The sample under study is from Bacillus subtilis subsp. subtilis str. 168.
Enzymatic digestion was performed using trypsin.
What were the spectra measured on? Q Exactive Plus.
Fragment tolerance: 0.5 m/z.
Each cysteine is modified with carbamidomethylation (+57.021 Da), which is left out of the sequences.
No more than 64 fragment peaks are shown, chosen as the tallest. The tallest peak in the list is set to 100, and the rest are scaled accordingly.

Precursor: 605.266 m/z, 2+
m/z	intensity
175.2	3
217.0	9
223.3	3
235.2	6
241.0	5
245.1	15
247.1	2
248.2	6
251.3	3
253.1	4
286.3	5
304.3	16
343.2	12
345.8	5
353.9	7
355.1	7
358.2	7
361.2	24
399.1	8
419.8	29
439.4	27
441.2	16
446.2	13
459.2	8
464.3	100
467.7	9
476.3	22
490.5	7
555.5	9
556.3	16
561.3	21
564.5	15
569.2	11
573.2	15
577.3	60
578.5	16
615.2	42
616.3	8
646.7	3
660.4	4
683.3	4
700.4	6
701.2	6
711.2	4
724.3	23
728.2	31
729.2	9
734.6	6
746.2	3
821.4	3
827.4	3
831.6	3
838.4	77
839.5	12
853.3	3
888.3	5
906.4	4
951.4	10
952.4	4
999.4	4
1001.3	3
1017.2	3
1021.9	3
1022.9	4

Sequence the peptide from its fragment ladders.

From precursor m/z 605.266 and charge 2+, the neutral mass comes to 1208.517 Da.

Start at 19.018 (water plus a proton) and follow the y series from the C-terminus:
y1 175.2: +156.2 = R
y2 304.3: +129.1 = E
y3 464.3: +160.0 = C(+57.02)
y4 577.3: +113.0 = L/I
y5 724.3: +147.0 = a mass that would fit F, or M(+15.99)
y6 838.4: +114.1 = N
y7 951.4: +113.0 = L/I
How far from the last y ion to MH+? 258.1 = a mass that would fit E + E

Sequence with mass gaps: [258.1 Da]LN[147.0 Da]LCER. L = Leu or Ile.

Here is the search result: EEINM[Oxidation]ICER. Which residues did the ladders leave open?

EE accounts for the 258.1 gap (calc. 258.085).
M[Oxidation] accounts for the 147.0 gap (calc. 147.035).
Total: 1208.517 Da calculated, 1208.517 Da from the precursor.

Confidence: secure, 99%
Ions assigned: 175.2 = y1, 304.3 = y2, 464.3 = y3, 577.3 = y4, 724.3 = y5, 838.4 = y6, 419.8 = y6²⁺, 951.4 = y7, 476.3 = y7²⁺, 906.4 = b7, 286.3 = y2-H2O, 446.2 = y3-H2O, 821.4 = y6-NH3, 241.0 = b2-H2O, 615.2 = b5-H2O, 728.2 = b6-H2O, 888.3 = b7-H2O, 578.5 = y4 13C, 729.2 = b6-H2O 13C, 839.5 = y6 13C, 952.4 = y7 13C